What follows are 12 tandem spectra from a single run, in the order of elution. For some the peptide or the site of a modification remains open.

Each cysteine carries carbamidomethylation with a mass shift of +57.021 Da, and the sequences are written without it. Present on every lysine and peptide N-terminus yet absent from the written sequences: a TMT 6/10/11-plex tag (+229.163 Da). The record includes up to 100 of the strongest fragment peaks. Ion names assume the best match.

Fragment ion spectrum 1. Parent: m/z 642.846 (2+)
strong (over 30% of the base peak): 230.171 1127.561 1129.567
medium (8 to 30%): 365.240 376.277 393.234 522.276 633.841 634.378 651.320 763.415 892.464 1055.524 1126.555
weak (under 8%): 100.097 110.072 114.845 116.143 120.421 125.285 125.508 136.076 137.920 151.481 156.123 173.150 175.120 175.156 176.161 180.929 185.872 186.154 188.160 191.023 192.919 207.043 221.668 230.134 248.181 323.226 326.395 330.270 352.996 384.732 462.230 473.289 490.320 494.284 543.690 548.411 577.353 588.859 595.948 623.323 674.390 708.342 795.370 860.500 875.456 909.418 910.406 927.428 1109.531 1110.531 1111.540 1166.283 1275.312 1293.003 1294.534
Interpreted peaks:
mz,ion
376.277,y(1)
490.320,y(2)
577.353,y(3)
634.378,y(4)
763.415,y(5)
892.464,y(6)
393.234,b(1)
522.276,b(2)
651.320,b(3)
708.342,b(4)
795.370,b(5)
909.418,b(6)
473.289,y(2)-NH3
365.240,a(1)
494.284,a(2)
623.323,a(3)
633.841,precursor-H2O++
136.076,imm Y
230.171,tag ion
Leading candidate: YEEGSNK
Estimated confidence: almost certain, 99%
Calculated monoisotopic mass: 1283.6763 Da
Organism: Oreochromis niloticus
Measured neutral mass: 1283.677 Da

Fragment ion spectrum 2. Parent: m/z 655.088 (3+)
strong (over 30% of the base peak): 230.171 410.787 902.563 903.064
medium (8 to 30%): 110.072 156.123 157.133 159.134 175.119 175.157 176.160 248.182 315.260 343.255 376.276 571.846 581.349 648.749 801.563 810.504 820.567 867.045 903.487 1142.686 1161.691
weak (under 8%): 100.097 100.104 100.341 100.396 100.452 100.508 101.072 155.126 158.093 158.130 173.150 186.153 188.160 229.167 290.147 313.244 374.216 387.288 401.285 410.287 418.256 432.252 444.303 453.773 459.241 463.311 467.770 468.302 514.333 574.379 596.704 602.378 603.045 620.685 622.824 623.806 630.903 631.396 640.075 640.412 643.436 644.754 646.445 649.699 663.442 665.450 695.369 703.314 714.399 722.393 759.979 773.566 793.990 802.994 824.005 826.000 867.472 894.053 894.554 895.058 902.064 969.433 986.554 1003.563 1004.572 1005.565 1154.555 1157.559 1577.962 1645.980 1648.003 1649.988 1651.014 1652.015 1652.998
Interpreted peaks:
mz,ion
376.276,y(1)
820.567,y(3)
410.787,y(3)++
468.302,y(4)++
1161.691,y(6)
581.349,y(6)++
759.979,y(7)++
810.504,y(8)++
343.255,b(1)
444.303,b(2)
801.563,b(3)
401.285,b(3)++
514.333,b(5)++
1142.686,b(6)
571.846,b(6)++
793.990,b(8)++
315.260,a(1)
773.566,a(3)
648.749,precursor-H2O+++
230.171,tag ion
Leading candidate: LTKPEDSKK via the M+1 peak
Estimated confidence: almost certain, 98%
Calculated monoisotopic mass: 1961.2333 Da
Organism: Oreochromis niloticus
Measured neutral mass: 1962.242 Da (M+1 peak)

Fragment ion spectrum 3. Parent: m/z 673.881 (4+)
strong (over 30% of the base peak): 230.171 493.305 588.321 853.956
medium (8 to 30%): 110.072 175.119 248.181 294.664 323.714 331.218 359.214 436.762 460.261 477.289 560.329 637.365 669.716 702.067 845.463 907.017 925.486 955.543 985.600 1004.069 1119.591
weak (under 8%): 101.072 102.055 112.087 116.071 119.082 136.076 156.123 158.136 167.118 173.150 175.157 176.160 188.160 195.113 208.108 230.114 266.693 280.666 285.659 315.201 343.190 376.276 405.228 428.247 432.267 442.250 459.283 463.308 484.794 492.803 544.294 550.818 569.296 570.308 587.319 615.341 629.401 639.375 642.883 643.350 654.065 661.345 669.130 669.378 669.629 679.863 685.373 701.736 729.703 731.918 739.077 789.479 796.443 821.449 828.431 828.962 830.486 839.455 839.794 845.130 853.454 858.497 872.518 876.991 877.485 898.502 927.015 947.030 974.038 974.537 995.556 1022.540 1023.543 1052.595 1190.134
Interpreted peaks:
mz,ion
175.119,y(1)
266.693,y(2)++
323.714,y(3)++
872.518,y(5)
436.762,y(5)++
985.600,y(6)
493.305,y(6)++
550.818,y(7)++
615.341,y(8)++
679.863,y(9)++
858.497,y(10)++
907.017,y(11)++
955.543,y(12)++
637.365,y(12)+++
1004.069,y(13)++
669.716,y(13)+++
1052.595,y(14)++
702.067,y(14)+++
359.214,b(1)
460.261,b(2)
588.321,b(3)
685.373,b(4)
731.918,b(9)++
796.443,b(10)++
853.956,b(11)++
1023.543,b(14)++
839.794,b(16)+++
629.401,y(3)-NH3
315.201,y(3)-NH3++
428.247,y(5)-NH3++
484.794,y(6)-NH3++
898.502,y(11)-NH3++
947.030,y(12)-NH3++
995.556,y(13)-NH3++
442.250,b(2)-H2O
570.308,b(3)-H2O
331.218,a(1)
432.267,a(2)
560.329,a(3)
669.130,precursor-H2O++++
669.378,precursor-NH3++++
167.118,internal-PP-CO
195.113,internal-PP
230.114,internal-TQ
828.431,internal-PKEED
925.486,internal-PPKEED
101.072,imm Q
102.055,imm E
112.087,imm R-NH3
230.171,tag ion
669.629,precursor-NH3++++ iso1
Leading candidate: ETQPPPPKEEDLPENKR via the M+1 peak
Estimated confidence: almost certain, 99%
Calculated monoisotopic mass: 2690.4848 Da
Organism: Oreochromis niloticus
Measured neutral mass: 2691.495 Da (M+1 peak)

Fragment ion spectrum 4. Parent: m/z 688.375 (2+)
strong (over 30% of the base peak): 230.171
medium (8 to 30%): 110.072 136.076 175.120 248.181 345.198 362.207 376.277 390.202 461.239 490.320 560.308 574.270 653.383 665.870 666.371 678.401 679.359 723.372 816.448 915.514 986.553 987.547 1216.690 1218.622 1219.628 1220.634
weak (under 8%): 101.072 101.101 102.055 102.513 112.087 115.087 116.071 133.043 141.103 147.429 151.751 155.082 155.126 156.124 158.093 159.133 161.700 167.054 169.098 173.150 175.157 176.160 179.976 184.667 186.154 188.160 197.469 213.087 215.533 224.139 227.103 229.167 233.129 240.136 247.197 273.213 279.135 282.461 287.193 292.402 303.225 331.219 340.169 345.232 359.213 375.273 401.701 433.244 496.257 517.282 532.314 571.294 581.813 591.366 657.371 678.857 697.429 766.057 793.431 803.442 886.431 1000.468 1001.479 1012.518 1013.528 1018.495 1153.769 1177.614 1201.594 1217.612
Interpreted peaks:
mz,ion
376.277,y(1)
490.320,y(2)
653.383,y(3)
816.448,y(4)
915.514,y(5)
986.553,y(6)
390.202,b(1)
461.239,b(2)
560.308,b(3)
723.372,b(4)
886.431,b(5)
362.207,a(1)
433.244,a(2)
532.314,a(3)
133.043,imm C(cam)
136.076,imm Y
230.171,tag ion
Leading candidate: CAVYYNK
Estimated confidence: almost certain, 99%
Calculated monoisotopic mass: 1374.7372 Da
Organism: Oreochromis niloticus
Measured neutral mass: 1374.735 Da

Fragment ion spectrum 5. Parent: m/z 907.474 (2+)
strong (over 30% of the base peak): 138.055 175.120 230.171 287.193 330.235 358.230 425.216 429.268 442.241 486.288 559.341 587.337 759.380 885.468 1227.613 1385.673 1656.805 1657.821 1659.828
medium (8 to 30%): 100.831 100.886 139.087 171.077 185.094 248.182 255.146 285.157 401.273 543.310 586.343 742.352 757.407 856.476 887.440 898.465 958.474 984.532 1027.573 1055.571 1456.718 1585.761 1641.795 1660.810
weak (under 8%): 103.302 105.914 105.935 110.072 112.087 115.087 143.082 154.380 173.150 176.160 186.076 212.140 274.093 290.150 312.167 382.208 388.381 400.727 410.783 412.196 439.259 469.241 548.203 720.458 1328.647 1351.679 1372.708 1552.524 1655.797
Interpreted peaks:
mz,ion
175.120,y(1)
442.241,y(4)
759.380,y(7)
887.440,y(9)
958.474,y(10)
1227.613,y(13)
1385.673,y(15)
1456.718,y(16)
287.193,b(1)
358.230,b(2)
429.268,b(3)
486.288,b(4)
587.337,b(5)
757.407,b(7)
856.476,b(8)
984.532,b(10)
1055.571,b(11)
1372.708,b(14)
255.146,y(2)-NH3
312.167,y(3)-NH3
425.216,y(4)-NH3
742.352,y(7)-NH3
330.235,a(2)
401.273,a(3)
559.341,a(5)
1027.573,a(11)
898.465,precursor-H2O++
115.087,internal-AA-CO
143.082,internal-AA
171.077,internal-P[+15.9949]G
185.094,internal-AP[+15.9949]
285.157,internal-GVAG
469.241,internal-P[+15.9949]GVAGA
112.087,imm R-NH3
230.171,tag ion
Leading candidate: GAAGTP[+15.9949]GVAGAP[+15.9949]GFP[+15.9949]GPR
Estimated confidence: more likely than not, 75%
Measured neutral mass: 1812.933 Da

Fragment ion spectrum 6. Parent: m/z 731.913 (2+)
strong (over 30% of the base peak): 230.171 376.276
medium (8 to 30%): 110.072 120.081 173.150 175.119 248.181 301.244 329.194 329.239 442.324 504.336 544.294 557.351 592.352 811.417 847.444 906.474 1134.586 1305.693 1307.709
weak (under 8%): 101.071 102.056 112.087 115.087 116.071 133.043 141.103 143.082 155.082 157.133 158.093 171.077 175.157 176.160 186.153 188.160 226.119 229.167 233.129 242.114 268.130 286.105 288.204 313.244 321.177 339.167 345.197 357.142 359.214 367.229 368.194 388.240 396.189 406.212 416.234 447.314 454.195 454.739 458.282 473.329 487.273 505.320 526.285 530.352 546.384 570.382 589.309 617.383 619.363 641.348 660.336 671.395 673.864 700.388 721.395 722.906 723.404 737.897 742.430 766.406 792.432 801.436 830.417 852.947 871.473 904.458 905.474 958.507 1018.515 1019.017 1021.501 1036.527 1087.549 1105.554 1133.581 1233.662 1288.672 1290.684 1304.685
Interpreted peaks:
mz,ion
376.276,y(1)
505.320,y(2)
592.352,y(3)
721.395,y(4)
792.432,y(5)
906.474,y(6)
1021.501,y(7)
1134.586,y(8)
329.239,b(1)
442.324,b(2)
557.351,b(3)
671.395,b(4)
742.430,b(5)
871.473,b(6)
958.507,b(7)
1087.549,b(8)
301.244,a(1)
722.906,precursor-H2O++
723.404,precursor-NH3++
102.056,imm E
230.171,tag ion
Leading candidate: VLDNAESEK
Estimated confidence: almost certain, 99%
Calculated monoisotopic mass: 1461.8081 Da
Organism: Oreochromis niloticus
Measured neutral mass: 1461.811 Da

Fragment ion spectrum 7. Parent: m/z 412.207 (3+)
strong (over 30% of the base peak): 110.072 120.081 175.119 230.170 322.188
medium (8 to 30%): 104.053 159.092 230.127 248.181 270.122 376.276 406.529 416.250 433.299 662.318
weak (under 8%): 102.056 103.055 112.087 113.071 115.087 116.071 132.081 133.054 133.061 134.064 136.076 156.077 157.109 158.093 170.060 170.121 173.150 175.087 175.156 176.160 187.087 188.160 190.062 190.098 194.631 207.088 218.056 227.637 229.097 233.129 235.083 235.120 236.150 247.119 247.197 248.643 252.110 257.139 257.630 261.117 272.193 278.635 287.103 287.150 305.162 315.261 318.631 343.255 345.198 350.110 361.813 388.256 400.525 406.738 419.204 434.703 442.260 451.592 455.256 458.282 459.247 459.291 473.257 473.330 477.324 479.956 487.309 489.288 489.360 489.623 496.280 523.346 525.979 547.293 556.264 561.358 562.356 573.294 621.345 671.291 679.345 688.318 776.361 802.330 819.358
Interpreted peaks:
mz,ion
175.119,y(1)
322.188,y(2)
459.247,y(3)
230.127,y(3)++
573.294,y(4)
287.150,y(4)++
688.318,y(5)
819.358,y(6)
416.250,b(1)
547.293,b(2)
662.318,b(3)
776.361,b(4)
157.109,y(1)-H2O
158.093,y(1)-NH3
305.162,y(2)-NH3
556.264,y(4)-NH3
278.635,y(4)-NH3++
671.291,y(5)-NH3
802.330,y(6)-NH3
388.256,a(1)
406.529,precursor-NH3+++
252.110,internal-NH
104.053,imm M
110.072,imm H
112.087,imm R-NH3
120.081,imm F
159.092,imm W
230.170,tag ion
Leading candidate: WMDNHFR
Estimated confidence: almost certain, 99%
Calculated monoisotopic mass: 1233.5916 Da
Organism: Oreochromis niloticus
Measured neutral mass: 1233.599 Da

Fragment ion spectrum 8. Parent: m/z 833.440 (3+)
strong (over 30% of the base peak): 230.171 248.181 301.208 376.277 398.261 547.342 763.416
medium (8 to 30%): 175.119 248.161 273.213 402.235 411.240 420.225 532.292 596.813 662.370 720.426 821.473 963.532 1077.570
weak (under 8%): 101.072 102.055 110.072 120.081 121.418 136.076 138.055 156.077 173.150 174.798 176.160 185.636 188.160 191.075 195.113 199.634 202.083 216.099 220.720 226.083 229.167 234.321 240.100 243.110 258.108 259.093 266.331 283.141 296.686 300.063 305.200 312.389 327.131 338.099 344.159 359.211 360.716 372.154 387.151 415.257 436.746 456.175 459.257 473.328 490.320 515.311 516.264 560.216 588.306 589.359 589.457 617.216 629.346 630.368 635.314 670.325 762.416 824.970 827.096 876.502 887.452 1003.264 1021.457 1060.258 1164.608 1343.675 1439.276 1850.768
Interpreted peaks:
mz,ion
376.277,y(1)
490.320,y(2)
547.342,y(3)
662.370,y(4)
763.416,y(5)
876.502,y(6)
963.532,y(7)
1077.570,y(8)
301.208,b(1)
398.261,b(2)
720.426,b(5)
821.473,b(6)
273.213,a(1)
827.096,precursor-H2O+++
195.113,internal-PP
202.083,internal-NS
216.099,internal-TN
240.100,internal-QE-H2O
243.110,internal-NQ
258.108,internal-QE
259.093,internal-EE
344.159,internal-QTN
372.154,internal-NQE
387.151,internal-QEE
420.225,internal-PPPQ
635.314,internal-PPPQTN
101.072,imm Q
102.055,imm E
230.171,tag ion
Leading candidate: APPPQTNQEEVNSITN[+0.9840]GNK via the M+1 peak
Estimated confidence: highly likely, 90%
Calculated monoisotopic mass: 2496.2862 Da
Organism: Oreochromis niloticus
Measured neutral mass: 2497.298 Da (M+1 peak)

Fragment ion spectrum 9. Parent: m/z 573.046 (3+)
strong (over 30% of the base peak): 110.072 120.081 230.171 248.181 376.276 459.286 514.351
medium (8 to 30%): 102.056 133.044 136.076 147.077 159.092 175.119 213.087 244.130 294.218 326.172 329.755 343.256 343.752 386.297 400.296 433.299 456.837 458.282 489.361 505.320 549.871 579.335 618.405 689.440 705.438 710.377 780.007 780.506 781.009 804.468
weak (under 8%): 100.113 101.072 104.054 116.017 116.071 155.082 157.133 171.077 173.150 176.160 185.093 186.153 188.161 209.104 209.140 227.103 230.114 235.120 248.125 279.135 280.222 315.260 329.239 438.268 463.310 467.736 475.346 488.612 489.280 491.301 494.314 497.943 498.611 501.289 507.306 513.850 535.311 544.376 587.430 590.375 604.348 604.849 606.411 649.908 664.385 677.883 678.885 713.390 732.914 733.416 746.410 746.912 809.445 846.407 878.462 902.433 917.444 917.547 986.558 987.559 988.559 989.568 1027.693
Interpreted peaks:
mz,ion
376.276,y(1)
505.320,y(2)
618.405,y(3)
689.440,y(4)
804.468,y(5)
917.547,y(6)
587.430,b(1)
294.218,b(1)++
343.752,b(2)++
400.296,b(3)++
456.837,b(4)++
1027.693,b(5)
514.351,b(5)++
549.871,b(6)++
606.411,b(7)++
507.306,y(7)-NH3++
102.056,imm E
230.171,tag ion
Leading candidate: KVLLDAIEK via the M+1 peak
Estimated confidence: almost certain, 99%
Calculated monoisotopic mass: 1715.1165 Da
Organism: Oreochromis niloticus
Measured neutral mass: 1716.116 Da (M+1 peak)

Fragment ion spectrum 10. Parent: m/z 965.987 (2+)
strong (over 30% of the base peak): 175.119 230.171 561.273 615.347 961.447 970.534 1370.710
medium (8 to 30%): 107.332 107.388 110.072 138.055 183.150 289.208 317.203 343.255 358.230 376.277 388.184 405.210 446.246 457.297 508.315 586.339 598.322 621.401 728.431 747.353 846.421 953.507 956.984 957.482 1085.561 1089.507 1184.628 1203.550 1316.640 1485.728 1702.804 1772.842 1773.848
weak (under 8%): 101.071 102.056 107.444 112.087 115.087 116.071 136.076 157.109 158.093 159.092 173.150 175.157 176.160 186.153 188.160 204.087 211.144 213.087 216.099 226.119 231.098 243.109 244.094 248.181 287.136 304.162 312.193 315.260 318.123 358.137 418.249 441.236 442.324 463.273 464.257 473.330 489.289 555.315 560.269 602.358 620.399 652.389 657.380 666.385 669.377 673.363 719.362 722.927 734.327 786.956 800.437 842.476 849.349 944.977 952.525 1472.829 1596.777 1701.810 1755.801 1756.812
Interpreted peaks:
mz,ion
175.119,y(1)
304.162,y(2)
405.210,y(3)
615.347,y(5)
728.431,y(6)
842.476,y(7)
970.534,y(8)
1085.561,y(9)
1184.628,y(10)
1370.710,y(11)
1485.728,y(12)
317.203,b(1)
446.246,b(2)
561.273,b(3)
747.353,b(4)
846.421,b(5)
961.447,b(6)
1089.507,b(7)
1203.550,b(8)
1316.640,b(9)
157.109,y(1)-H2O
158.093,y(1)-NH3
287.136,y(2)-NH3
388.184,y(3)-NH3
598.322,y(5)-NH3
952.525,y(8)-H2O
953.507,y(8)-NH3
1596.777,y(13)-H2O
289.208,a(1)
418.249,a(2)
719.362,a(4)
956.984,precursor-H2O++
957.482,precursor-NH3++
183.150,internal-LP-CO
211.144,internal-LP
213.087,internal-TE-H2O
216.099,internal-DQ-CO
231.098,internal-TE
243.109,internal-QN
244.094,internal-DQ
312.193,internal-PLT
358.137,internal-DQN
441.236,internal-PLTE
101.071,imm Q
102.056,imm E
112.087,imm R-NH3
159.092,imm W
230.171,tag ion
Leading candidate: SEDWVDQNLPLTER
Estimated confidence: almost certain, 99%
Calculated monoisotopic mass: 1929.9635 Da
Organism: Oreochromis niloticus
Measured neutral mass: 1929.959 Da

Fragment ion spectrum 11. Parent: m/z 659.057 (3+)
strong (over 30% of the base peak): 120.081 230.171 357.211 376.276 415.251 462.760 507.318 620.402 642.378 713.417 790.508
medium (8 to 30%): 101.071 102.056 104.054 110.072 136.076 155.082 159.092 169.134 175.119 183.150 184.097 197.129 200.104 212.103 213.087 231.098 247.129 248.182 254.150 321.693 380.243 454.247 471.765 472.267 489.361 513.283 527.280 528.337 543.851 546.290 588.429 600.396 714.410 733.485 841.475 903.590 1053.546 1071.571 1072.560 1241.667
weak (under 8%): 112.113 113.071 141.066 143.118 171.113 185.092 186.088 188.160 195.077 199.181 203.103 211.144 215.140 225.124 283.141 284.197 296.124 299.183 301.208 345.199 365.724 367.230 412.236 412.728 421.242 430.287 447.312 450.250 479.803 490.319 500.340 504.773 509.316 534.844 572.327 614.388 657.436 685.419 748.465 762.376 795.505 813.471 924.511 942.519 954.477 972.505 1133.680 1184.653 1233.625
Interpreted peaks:
mz,ion
376.276,y(1)
507.318,y(2)
620.402,y(3)
733.485,y(4)
790.508,y(5)
903.590,y(6)
1133.680,y(8)
301.208,b(1)
415.251,b(2)
528.337,b(3)
642.378,b(4)
713.417,b(5)
841.475,b(6)
942.519,b(7)
1071.571,b(8)
1184.653,b(9)
1241.667,b(10)
924.511,b(7)-H2O
1053.546,b(8)-H2O
500.340,a(3)
614.388,a(4)
685.419,a(5)
284.197,internal-LGL
101.071,imm Q
102.056,imm E
104.054,imm M
230.171,tag ion
Leading candidate: ANINAQTELGLLMK via the M+1 peak
Estimated confidence: almost certain, 99%
Calculated monoisotopic mass: 1973.1385 Da
Organism: Oreochromis niloticus
Measured neutral mass: 1974.149 Da (M+1 peak)

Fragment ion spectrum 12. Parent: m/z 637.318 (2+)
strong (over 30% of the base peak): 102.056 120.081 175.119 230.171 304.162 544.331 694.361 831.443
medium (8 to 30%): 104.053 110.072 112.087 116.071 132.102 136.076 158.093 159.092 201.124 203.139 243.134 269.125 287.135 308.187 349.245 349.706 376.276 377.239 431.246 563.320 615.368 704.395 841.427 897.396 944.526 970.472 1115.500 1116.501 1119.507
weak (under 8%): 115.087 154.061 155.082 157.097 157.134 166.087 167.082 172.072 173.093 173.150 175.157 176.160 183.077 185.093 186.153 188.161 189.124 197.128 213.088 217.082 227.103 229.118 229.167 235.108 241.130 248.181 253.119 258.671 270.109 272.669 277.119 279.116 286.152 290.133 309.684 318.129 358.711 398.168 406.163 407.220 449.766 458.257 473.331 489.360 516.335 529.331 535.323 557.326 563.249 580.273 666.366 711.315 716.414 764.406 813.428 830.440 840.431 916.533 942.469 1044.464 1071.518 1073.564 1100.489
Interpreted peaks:
mz,ion
175.119,y(1)
304.162,y(2)
580.273,y(4)
711.315,y(5)
897.396,y(6)
377.239,b(1)
563.320,b(2)
694.361,b(3)
841.427,b(4)
970.472,b(5)
158.093,y(1)-NH3
286.152,y(2)-H2O
287.135,y(2)-NH3
563.249,y(4)-NH3
349.245,a(1)
535.323,a(2)
666.366,a(3)
813.428,a(4)
406.163,internal-FEE
102.056,imm E
104.053,imm M
112.087,imm R-NH3
120.081,imm F
159.092,imm W
230.171,tag ion
Leading candidate: FWMFEER
Estimated confidence: almost certain, 99%
Calculated monoisotopic mass: 1272.6164 Da
Organism: Oreochromis niloticus
Measured neutral mass: 1272.621 Da

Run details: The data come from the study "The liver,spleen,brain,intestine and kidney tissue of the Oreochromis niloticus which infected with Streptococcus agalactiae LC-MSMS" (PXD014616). The sample is from Oreochromis niloticus niloticus. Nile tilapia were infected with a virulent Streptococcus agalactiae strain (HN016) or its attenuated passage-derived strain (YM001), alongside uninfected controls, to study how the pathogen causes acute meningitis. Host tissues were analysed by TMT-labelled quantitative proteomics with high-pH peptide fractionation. Experimental condition: fraction: 5. For digestion, trypsin was used. MS/MS on Q Exactive, fragmentation by HCD.